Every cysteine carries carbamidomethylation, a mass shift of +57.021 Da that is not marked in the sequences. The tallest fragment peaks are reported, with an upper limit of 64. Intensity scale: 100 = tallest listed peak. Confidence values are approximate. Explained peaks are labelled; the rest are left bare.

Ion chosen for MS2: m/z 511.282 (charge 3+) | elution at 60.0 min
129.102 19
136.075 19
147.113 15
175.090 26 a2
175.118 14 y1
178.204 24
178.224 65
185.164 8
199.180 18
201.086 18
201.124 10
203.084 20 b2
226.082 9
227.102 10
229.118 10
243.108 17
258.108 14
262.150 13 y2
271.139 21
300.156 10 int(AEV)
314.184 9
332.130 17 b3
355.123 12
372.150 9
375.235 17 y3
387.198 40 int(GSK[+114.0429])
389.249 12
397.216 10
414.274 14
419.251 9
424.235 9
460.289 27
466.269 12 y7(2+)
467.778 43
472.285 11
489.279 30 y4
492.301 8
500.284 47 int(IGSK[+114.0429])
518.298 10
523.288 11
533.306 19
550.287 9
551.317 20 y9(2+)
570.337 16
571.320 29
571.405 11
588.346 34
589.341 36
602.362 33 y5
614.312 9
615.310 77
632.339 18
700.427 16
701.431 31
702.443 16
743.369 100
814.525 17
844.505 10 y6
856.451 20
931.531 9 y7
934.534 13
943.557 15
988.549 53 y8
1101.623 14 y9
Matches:
- MAEVIGSK[+114.0429]LNISR, probability 0.99
Matched intensity: 29%; Neutral mass: 1530.824 Da

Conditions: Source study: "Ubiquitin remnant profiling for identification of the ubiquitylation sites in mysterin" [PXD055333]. Organism(s): Homo sapiens. Conditions of this sample: strain: HEK293T; material: cells; genotype: mysterin ATPase mutant (K2426A/K2775A) overexpression; extract: K-ε-GG ubiquitin remnant peptide enrichment. Cleavage enzyme: trypsin. Setup: Orbitrap Fusion Lumos, HCD.